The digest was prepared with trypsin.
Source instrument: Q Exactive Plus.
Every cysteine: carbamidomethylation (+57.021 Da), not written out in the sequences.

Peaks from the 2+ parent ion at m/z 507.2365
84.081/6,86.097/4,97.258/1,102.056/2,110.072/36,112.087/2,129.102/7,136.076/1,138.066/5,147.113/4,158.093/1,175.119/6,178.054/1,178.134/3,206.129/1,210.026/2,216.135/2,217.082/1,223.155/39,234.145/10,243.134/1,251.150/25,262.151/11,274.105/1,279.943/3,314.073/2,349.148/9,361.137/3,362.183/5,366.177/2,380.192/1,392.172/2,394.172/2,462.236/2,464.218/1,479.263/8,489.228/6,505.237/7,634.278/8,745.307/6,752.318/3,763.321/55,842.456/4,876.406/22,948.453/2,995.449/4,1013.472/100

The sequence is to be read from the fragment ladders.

For the precursor at m/z 507.2365 in charge state 2+, the neutral mass is 1012.458 Da.

y series from the C-terminal end, starting value H2O + H+ (19.018):
y1 175.119: +156.101 = R
y2 262.151: +87.032 = S
y? 505.237: +243.086 = a mass that would fit D + Q, or E + N, or G + W
y? 634.278: +129.041 = E
y? 763.321: +129.043 = E
y? 876.406: +113.085 = L/I
Subtracting the last y ion from MH+: 137.06 = H

b ladder, starting at 1.007 for a proton, read from the N-terminus:
b2 251.150: +250.143 = a mass that would fit H + L/I
b3 380.192: +129.042 = E
b? 752.318: +372.126 = a gap of unknown composition
Step from the last b ion to MH+ less water: 243.14 = a mass that would fit D + K, or R + S

So far the sequence reads HLEE{243.086}SR, with masses in place of the unread parts. I and L are not distinguished.

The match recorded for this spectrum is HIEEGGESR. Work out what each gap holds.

- GGE: calculated 243.086, observed 243.086
Total: 1012.457 Da calculated, 1012.458 Da from the precursor.

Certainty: confident
Matched peaks: 1013.472 -> precursor, 763.321 -> y7, 223.155 -> a2, 110.072 -> imm(H), 251.150 -> b2, 876.406 -> y8, 262.151 -> y2, 634.278 -> y6, 505.237 -> y5, 175.119 -> y1, 745.307 -> y7-H2O, 362.183 -> b3-H2O, 86.097 -> imm(L/I), 752.318 -> b7, 112.087 -> imm(R-NH3), 102.056 -> imm(E), 158.093 -> y1-NH3, 217.082 -> int ES, 380.192 -> b3, 274.105 -> int GES, 243.134 -> int IE